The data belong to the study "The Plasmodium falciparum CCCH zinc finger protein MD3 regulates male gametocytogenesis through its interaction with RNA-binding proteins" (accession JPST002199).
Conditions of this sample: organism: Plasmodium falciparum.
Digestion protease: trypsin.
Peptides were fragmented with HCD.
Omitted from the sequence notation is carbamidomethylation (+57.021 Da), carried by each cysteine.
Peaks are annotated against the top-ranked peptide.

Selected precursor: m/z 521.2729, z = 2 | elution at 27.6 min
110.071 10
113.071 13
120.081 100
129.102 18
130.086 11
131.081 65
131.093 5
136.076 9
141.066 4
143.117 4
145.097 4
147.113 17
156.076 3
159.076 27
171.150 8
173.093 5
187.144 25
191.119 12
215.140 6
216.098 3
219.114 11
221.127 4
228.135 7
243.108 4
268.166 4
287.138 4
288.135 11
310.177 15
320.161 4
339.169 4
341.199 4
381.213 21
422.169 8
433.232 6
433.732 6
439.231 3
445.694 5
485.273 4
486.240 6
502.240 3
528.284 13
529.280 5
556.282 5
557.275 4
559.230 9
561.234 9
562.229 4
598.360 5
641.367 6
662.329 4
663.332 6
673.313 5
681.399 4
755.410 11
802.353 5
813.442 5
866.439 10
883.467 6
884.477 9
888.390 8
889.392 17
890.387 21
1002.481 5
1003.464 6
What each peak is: {"immonium F": 120.081, "y1-H2O": 129.102, "y1-NH3": 130.086, "a2": 131.081, "immonium Y": 136.076, "b2-H2O": 141.066, "y1": 147.113, "b2": 159.076, "int(FA-CO)": 191.119, "int(FA)": 219.114, "int(NL)": 228.135, "int(QN)": 243.108, "b3": 287.138, "y2": 310.177, "y3": 381.213, "y7-NH3(2+)": 433.732, "y4": 528.284, "y5": 641.367, "y6": 755.410, "y7-NH3": 866.439, "y7": 883.467}
Match: SAQNLFAYK
Conf.: near certain, 99%
Modified residues: none | Intensity explained: 57% | Bond coverage: 7 of 8 | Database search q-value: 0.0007 | Measured neutral mass: 1040.531 Da